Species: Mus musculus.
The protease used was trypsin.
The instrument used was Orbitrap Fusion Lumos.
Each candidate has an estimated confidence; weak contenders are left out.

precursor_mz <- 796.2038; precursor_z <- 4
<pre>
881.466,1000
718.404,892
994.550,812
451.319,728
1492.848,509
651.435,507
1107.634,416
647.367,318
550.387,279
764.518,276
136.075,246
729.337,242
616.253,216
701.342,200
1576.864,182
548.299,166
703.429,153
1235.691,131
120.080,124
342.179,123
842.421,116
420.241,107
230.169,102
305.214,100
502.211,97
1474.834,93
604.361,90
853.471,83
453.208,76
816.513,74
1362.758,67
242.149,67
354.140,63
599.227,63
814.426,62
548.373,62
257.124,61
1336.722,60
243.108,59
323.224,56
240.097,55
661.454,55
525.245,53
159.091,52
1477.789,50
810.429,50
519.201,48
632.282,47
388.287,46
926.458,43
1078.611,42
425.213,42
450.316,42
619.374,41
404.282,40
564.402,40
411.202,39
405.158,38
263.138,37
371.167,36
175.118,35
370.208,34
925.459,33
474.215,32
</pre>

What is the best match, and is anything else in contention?
#1 (tmtpro)-DQVAYLIQQNVIPPFC(cam)NLLTVK(tmtpro) [99%]

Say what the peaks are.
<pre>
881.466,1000 b5
718.404,892 b4
994.550,812 b6
451.319,728 y1
1492.848,509 y10
651.435,507 y3
1107.634,416 b7
647.367,318 b3
550.387,279 y2
764.518,276 y4
136.075,246 Imm-Y
729.337,242 internal PPFC(cam)NL
616.253,216 internal PPFC(cam)N
701.342,200 ?
1576.864,182 b11
548.299,166 b2
703.429,153 ?
1235.691,131 b8
120.080,124 Imm-F
342.179,123 internal QNV
842.421,116 ?
420.241,107 b1
230.169,102 ?
305.214,100 tag ion
502.211,97 internal PPFC(cam)
1474.834,93 y10-H2O
604.361,90 ?
853.471,83 a5
453.208,76 ?
816.513,74 ?
1362.758,67 ?
242.149,67 internal IQ
354.140,63 ?
599.227,63 ?
814.426,62 ?
548.373,62 ?
257.124,61 internal QQ
1336.722,60 ?
243.108,59 internal QN
323.224,56 ?
240.097,55 ?
661.454,55 ?
525.245,53 ?
159.091,52 ?
1477.789,50 b10
810.429,50 ?
519.201,48 internal PFC(cam)N
632.282,47 internal PFC(cam)NL
388.287,46 ?
926.458,43 ?
1078.611,42 ?
425.213,42 ?
450.316,42 ?
619.374,41 a3
404.282,40 ?
564.402,40 ?
411.202,39 ?
405.158,38 internal PFC(cam)
263.138,37 ?
371.167,36 internal QQN
175.118,35 ?
370.208,34 internal IQQ
925.459,33 ?
474.215,32 ?
</pre>